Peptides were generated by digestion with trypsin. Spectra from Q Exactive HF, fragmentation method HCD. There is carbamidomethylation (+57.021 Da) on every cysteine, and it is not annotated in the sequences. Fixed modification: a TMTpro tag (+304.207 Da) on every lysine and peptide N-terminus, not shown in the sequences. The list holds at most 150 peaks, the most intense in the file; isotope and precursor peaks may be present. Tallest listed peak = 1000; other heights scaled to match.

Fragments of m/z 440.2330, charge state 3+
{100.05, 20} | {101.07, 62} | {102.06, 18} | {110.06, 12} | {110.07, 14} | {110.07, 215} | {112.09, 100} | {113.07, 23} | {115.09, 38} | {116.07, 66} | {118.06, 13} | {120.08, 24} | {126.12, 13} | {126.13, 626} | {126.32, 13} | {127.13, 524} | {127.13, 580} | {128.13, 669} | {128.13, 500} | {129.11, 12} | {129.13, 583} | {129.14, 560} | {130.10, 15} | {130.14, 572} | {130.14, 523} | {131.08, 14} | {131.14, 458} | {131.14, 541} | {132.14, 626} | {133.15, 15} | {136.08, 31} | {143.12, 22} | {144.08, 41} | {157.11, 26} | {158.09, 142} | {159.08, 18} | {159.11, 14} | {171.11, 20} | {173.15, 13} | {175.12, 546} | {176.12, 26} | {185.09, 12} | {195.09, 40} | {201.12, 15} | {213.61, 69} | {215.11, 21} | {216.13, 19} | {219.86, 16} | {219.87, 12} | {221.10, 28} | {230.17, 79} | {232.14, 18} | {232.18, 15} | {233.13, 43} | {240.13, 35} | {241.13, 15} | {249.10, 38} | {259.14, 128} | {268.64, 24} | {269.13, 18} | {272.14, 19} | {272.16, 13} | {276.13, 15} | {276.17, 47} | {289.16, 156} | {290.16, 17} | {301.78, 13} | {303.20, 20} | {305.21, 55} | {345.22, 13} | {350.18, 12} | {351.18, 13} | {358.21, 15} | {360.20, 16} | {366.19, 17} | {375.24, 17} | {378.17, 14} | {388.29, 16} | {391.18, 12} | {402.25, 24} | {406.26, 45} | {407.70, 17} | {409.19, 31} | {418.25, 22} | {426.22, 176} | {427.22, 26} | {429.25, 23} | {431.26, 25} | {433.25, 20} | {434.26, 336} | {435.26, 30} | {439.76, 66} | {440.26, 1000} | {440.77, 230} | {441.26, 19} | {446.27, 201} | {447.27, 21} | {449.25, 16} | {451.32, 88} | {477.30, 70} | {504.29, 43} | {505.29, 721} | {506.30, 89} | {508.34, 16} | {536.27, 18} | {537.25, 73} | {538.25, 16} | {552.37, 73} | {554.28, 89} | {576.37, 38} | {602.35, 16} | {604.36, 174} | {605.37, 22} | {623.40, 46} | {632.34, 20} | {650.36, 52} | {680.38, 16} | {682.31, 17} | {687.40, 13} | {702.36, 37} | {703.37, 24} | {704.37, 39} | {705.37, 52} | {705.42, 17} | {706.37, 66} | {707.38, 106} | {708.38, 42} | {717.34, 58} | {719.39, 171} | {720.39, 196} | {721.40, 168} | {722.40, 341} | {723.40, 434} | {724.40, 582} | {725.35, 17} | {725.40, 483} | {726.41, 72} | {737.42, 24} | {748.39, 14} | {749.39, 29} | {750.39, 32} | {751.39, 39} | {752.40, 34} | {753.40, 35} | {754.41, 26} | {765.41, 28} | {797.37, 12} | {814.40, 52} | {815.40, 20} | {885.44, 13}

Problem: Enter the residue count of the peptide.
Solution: A total of 9 residues.

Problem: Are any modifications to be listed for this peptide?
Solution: Negative.

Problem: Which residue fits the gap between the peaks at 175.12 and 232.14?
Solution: The peaks are 57.02 apart, matching glycine (G) with residue mass 57.02.

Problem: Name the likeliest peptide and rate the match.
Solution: EAPYQHGGR
Est. probability: 99%

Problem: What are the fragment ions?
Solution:
  505.29 b2+
  128.13 reporter ion
  126.13 reporter ion
  132.14 reporter ion
  129.13 reporter ion
  127.13 reporter ion
  130.14 reporter ion
  129.14 reporter ion
  175.12 y1+
  131.14 reporter ion
  127.13 reporter ion
  130.14 reporter ion
  128.13 reporter ion
  131.14 reporter ion
  434.26 b1+
  110.07 Imm-H
  426.22 y4+
  289.16 y3+
  158.09 y1-NH3+
  112.09 Imm-R-NH3
  554.28 y5+
  506.30 b2+ iso1
  537.25 y5-NH3+
  477.30 a2+
  213.61 y4++
  101.07 Imm-Q
  717.34 y6+
  305.21 tag ion
  814.40 y7+
  406.26 a1+
  136.08 Imm-Y
  409.19 y4-NH3+
  435.26 b1+ iso1
  765.41 b4+
  157.11 y1-H2O+
  176.12 y1+ iso1
  427.22 y4+ iso1
  737.42 a4+
  215.11 y2-NH3+
  815.40 y7+ iso1
  272.14 y3-NH3+
  232.14 y2+
  102.06 Imm-E
  290.16 y3+ iso1
  407.70 y7++
  538.25 y5-NH3+ iso1
  602.35 b3+
  133.15 reporter ion
  126.12 reporter ion
  885.44 y8+
  797.37 y7-NH3+
  129.11 Imm-R

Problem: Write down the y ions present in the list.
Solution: y1, y2, y3, y4, y5, y6, y7 and y8.

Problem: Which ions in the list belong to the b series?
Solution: b1, b2, b3 and b4.

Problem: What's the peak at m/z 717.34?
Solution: That peak, m/z 717.34, is y6+: the last 6 residues (YQHGGR), charge 1+.